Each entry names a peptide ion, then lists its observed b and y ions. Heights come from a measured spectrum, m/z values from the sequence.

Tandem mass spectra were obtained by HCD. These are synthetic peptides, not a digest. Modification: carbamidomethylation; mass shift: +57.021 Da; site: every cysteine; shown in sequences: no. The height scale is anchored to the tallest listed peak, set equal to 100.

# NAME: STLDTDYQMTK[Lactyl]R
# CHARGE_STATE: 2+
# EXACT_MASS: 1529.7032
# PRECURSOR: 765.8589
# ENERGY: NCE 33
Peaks
[175.119] 22.16 (y1)
[189.087] 37.52 (b2)
[302.171] 5.90 (b3)
[375.235] 12.27 (y2)
[417.198] 10.24 (b4)
[449.726] 0.90 (y6^2)
[476.283] 30.13 (y3)
[507.240] 1.27 (y7^2)
[518.246] 2.61 (b5)
[607.323] 47.05 (y4)
[633.273] 2.81 (b6)
[735.382] 49.19 (y5)
[898.445] 77.20 (y6)
[1013.472] 60.99 (y7)
[1114.520] 73.10 (y8)
[1229.547] 100.00 (y9)
[1342.631] 27.98 (y10)

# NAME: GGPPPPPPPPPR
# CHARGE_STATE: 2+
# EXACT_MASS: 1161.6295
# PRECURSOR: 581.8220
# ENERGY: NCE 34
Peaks
[175.119] 100.00 (y1)
[212.103] 41.02 (b3)
[272.172] 32.71 (y2)
[309.156] 19.56 (b4)
[330.695] 16.04 (y6^2)
[379.221] 33.98 (y7^2)
[406.208] 10.94 (b5)
[427.748] 30.64 (y8^2)
[466.277] 7.92 (y4)
[476.274] 35.01 (y9^2)
[524.801] 29.64 (y10^2)
[563.330] 15.91 (y5)
[660.383] 33.96 (y6)
[697.367] 28.30 (b8)
[757.436] 41.80 (y7)
[854.488] 94.29 (y8)
[951.541] 53.37 (y9)

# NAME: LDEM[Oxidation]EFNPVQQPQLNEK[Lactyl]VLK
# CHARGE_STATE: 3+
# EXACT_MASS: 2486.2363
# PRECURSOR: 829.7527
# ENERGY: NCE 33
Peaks
[147.113] 64.65 (y1)
[229.118] 21.52 (b2)
[260.197] 24.83 (y2)
[358.161] 100.00 (b3)
[359.265] 10.89 (y3)
[505.196] 14.59 (b4)
[570.835] 32.89 (y9^2)
[634.239] 10.78 (b5)
[802.467] 48.19 (y6)
[895.350] 39.99 (b7)
[915.551] 19.12 (y7)
[1043.609] 10.71 (y8)
[1140.662] 86.23 (y9)

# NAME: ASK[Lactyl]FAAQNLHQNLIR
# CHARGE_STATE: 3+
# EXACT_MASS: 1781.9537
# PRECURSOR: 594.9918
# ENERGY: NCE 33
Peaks
[159.076] 12.78 (b2)
[175.119] 32.86 (y1)
[288.203] 10.14 (y2)
[359.193] 19.12 (b3)
[390.727] 10.20 (y6^2)
[401.287] 6.48 (y3)
[447.269] 4.81 (y7^2)
[504.291] 14.18 (y8^2)
[506.261] 4.29 (b4)
[515.330] 22.79 (y4)
[568.320] 15.64 (y9^2)
[577.298] 1.83 (b5)
[603.839] 63.67 (y10^2)
[639.357] 100.00 (y11^2)
[643.389] 50.39 (y5)
[712.891] 99.27 (y12^2)
[780.448] 88.23 (y6)
[804.928] 3.05 (b14^2)
[812.950] 10.02 (y13^2)
[856.466] 2.41 (y14^2)
[893.532] 33.42 (y7)
[1007.574] 45.92 (y8)
[1135.633] 13.20 (y9)
[1206.670] 14.16 (y10)
[1277.707] 8.79 (y11)
[1424.776] 3.14 (y12)

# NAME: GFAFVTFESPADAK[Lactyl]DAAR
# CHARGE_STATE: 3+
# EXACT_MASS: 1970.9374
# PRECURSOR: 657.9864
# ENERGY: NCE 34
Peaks
[175.119] 68.07 (y1)
[205.097] 74.51 (b2)
[246.156] 8.77 (y2)
[276.134] 88.04 (b3)
[316.672] 8.70 (y5^2)
[317.193] 43.07 (y3)
[423.203] 17.05 (b4)
[432.220] 59.67 (y4)
[493.749] 64.06 (y9^2)
[632.336] 39.14 (y5)
[703.373] 70.95 (y6)
[818.400] 85.64 (y7)
[889.437] 53.03 (y8)
[986.490] 100.00 (y9)
[1073.522] 54.15 (y10)
[1202.565] 19.69 (y11)
[1349.633] 11.67 (y12)

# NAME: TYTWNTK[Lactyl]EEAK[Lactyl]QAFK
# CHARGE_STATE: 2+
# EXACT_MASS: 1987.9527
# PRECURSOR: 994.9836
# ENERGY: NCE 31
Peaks
[147.113] 58.84 (y1)
[265.118] 100.00 (b2)
[294.181] 40.77 (y2)
[365.218] 64.65 (y3)
[366.166] 93.90 (b3)
[484.230] 4.60 (b7^2)
[493.277] 61.23 (y4)
[552.245] 7.70 (b4)
[662.343] 10.91 (y10^2)
[666.288] 7.31 (b5)
[693.393] 52.73 (y5)
[764.430] 48.95 (y6)
[812.404] 2.15 (y12^2)
[893.473] 75.88 (y7)
[967.452] 4.41 (b7)
[1022.515] 81.54 (y8)
[1096.495] 4.79 (b8)
[1222.631] 63.28 (y9)
[1323.679] 58.89 (y10)
[1437.722] 64.75 (y11)
[1496.690] 0.71 (b11)
[1623.801] 17.71 (y12)
[1624.749] 0.63 (b12)
[1724.849] 5.88 (y13)

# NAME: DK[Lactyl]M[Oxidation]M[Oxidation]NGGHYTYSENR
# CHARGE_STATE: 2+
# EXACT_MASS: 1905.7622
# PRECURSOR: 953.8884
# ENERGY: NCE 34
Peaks
[175.119] 17.33 (y1)
[289.162] 60.64 (y2)
[316.150] 80.13 (b2)
[418.204] 13.43 (y3)
[463.186] 25.78 (b3)
[505.237] 53.37 (y4)
[535.239] 11.74 (y8^2)
[668.300] 56.93 (y5)
[769.348] 100.00 (y6)
[932.411] 72.27 (y7)
[1069.470] 45.17 (y8)
[1126.491] 33.74 (y9)
[1183.513] 54.30 (y10)
[1297.556] 54.64 (y11)

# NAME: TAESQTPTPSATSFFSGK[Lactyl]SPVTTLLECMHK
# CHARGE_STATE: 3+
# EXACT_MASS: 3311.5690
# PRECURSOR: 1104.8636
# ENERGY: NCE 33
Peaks
[147.113] 29.35 (y1)
[173.092] 100.00 (b2)
[284.172] 33.11 (y2)
[302.135] 69.24 (b3)
[389.167] 25.85 (b4)
[415.212] 39.26 (y3)
[517.225] 21.09 (b5)
[618.273] 48.17 (b6)

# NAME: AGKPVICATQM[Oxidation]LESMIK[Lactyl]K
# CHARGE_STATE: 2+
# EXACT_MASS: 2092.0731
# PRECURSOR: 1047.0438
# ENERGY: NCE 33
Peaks
[147.113] 28.78 (y1)
[257.161] 24.84 (b3)
[347.229] 100.00 (y2)
[354.214] 14.65 (b4)
[453.282] 37.96 (b5)
[460.313] 25.24 (y3)
[566.366] 42.11 (b6)
[591.353] 14.28 (y4)
[678.385] 31.47 (y5)
[807.428] 15.17 (y6)
[920.512] 11.47 (y7)
[1067.547] 14.83 (y8)
[1296.654] 11.23 (y10)
[1367.691] 14.95 (y11)

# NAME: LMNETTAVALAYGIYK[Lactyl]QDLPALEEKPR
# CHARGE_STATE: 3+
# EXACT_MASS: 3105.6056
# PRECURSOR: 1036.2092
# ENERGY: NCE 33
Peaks
[175.119] 24.79 (y1)
[245.132] 19.48 (b2)
[272.172] 39.79 (y2)
[359.175] 12.35 (b3)
[400.267] 24.29 (y3)
[470.267] 3.23 (y8^2)
[488.217] 5.93 (b4)
[529.309] 18.93 (y4)
[658.352] 19.45 (y5)
[748.409] 2.98 (y12^2)
[771.436] 10.81 (y6)
[829.941] 2.81 (y13^2)
[842.473] 9.73 (y7)
[914.994] 2.91 (y15^2)
[931.455] 5.84 (b9)
[939.526] 100.00 (y8)
[1028.009] 10.03 (b18^2)
[1052.610] 53.37 (y9)
[1167.637] 35.64 (y10)
[1295.695] 40.92 (y11)
[1335.661] 8.17 (b13)
[1495.812] 26.93 (y12)
[1658.875] 30.52 (y13)
[1771.959] 5.73 (y14)
[1828.980] 14.90 (y15)
[1992.044] 8.61 (y16)

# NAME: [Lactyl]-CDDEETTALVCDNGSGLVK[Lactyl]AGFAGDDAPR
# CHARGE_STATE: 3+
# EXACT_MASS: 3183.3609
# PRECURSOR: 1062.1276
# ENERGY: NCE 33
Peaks
[175.119] 54.54 (y1)
[272.172] 14.25 (y2)
[343.209] 100.00 (y3)
[458.236] 58.01 (y4)
[630.284] 14.33 (y6)
[701.321] 13.61 (y7)
[905.411] 27.47 (y9)
[976.448] 19.07 (y10)